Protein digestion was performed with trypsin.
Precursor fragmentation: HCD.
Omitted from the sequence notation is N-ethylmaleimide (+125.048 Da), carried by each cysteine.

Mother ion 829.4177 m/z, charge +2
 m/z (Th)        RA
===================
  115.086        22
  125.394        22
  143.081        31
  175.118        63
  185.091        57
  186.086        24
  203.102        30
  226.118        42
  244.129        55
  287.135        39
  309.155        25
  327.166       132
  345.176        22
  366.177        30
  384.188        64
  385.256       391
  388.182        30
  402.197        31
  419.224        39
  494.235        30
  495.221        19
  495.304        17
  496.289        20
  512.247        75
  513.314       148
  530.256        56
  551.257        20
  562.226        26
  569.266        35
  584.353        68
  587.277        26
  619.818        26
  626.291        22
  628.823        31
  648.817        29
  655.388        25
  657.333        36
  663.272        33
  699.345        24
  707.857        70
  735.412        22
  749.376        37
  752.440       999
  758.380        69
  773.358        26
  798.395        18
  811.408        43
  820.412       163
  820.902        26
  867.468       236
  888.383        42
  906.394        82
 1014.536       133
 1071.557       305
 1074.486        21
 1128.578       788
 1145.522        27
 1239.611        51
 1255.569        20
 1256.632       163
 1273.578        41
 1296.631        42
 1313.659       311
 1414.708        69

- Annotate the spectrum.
  175.118  y1 +R
385.256  y3 +PI
513.314  y4 +Q
584.353  y5 +A
655.388  y6 +A
752.440  y7 +P
867.468  y8 +D
1014.536  y9 +F
1071.557  y10 +G
1128.578  y11 +G
1256.632  y12 +Q
628.823  y12 2+
1313.659  y13 +G
657.333  y13 2+
1414.708  y14 +T
707.857  y14 2+
758.380  y15 2+ +T
143.081  b2 +AA
244.129  b3 +T
345.176  b4 +T
402.197  b5 +G
530.256  b6 +Q
587.277  b7 +G
906.394  b10 +GFD
1074.486  b12 +PA
1145.522  b13 +A
1273.578  b14 +Q
495.304  y4-H2O
496.289  y4-NH3
735.412  y7-NH3
1239.611  y12-NH3
619.818  y12-H2O 2+
1296.631  y13-NH3
648.817  y13-NH3 2+
699.345  y14-NH3 2+
749.376  y15-H2O 2+
226.118  b3-H2O
327.166  b4-H2O
384.188  b5-H2O
512.247  b6-H2O
569.266  b7-H2O
626.291  b8-H2O
773.358  b9-H2O
888.383  b10-H2O
1255.569  b14-H2O
115.086  a2
820.412  parent-H2O 2+
820.902  parent-NH3 2+
185.091  int TT-H2O
186.086  int GQ
203.102  int TT
287.135  int TGQ
388.182  int TTGQ

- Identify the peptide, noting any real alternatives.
  AATTGQGGFDPAAQPIR (99%)

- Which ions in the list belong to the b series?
  b2, b3, b4, b5, b6, b7, b10, b12, b13 and b14.

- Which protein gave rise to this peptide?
  Oxidation resistance protein 1 (FGENESH: predicted gene_9.129, A0A0K3CJU7, Rhodotorula toruloides), residues 419 to 435; it is shared, with other genes numbering 1.

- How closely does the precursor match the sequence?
  Since the calculated m/z is 829.4183, the error works out to -0.7 ppm.